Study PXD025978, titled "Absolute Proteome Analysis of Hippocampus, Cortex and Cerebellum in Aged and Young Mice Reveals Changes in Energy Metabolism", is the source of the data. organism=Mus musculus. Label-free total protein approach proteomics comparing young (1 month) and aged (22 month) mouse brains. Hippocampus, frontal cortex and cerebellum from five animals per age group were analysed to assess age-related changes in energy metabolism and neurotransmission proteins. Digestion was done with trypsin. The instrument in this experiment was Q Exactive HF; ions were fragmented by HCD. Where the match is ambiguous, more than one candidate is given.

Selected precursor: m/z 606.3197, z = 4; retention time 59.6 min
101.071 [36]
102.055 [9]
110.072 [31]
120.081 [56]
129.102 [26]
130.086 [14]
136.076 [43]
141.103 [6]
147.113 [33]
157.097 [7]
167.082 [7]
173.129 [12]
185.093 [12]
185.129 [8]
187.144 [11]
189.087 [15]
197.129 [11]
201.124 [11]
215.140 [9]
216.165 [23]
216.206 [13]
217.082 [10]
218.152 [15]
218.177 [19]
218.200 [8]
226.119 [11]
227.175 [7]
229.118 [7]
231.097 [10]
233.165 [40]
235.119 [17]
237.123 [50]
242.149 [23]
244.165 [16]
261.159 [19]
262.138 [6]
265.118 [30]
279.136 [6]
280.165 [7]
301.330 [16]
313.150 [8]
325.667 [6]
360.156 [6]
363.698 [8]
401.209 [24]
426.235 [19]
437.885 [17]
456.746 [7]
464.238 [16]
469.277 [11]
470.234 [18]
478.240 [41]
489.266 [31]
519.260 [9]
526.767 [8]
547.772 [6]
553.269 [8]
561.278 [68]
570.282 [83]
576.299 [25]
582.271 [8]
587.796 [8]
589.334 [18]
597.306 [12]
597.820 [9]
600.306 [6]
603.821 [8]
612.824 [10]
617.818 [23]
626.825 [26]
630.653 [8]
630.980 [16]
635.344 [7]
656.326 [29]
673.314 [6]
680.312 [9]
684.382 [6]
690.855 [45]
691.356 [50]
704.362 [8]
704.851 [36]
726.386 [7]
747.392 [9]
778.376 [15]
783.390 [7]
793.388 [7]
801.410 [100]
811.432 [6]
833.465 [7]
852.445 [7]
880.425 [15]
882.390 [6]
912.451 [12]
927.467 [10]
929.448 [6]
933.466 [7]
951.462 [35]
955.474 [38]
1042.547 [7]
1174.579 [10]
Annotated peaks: y1 (147.113), y5 (489.266), y6 (576.299), y7 (704.362), y8 (801.410), y8(2+) (401.209), y10 (1042.547), b3(2+) (229.118), b8 (955.474), b8(2+) (478.240), b9(2+) (526.767), b10(2+) (570.282), b11(2+) (626.825), b12(2+) (690.855), b13(2+) (747.392), b14(2+) (811.432), y1-18 (129.102), y1-17 (130.086), b10-18(2+) (561.278), b11-18(2+) (617.818), internal PQS (313.150), internal PSIQ (426.235), imm. Q (101.071), imm. H (110.072), imm. Y (136.076), b12(2+)+i (691.356)
Best match: HYRSNSPLPSIQLQPQSPSASK
Certainty: firm, 98%
Runners-up: none
PTMs: none | Molecular formula: C105H168N32O34 | Error: +4.0 ppm | Matched intensity: 45% | Backbone bonds with an ion: 12 of 21 | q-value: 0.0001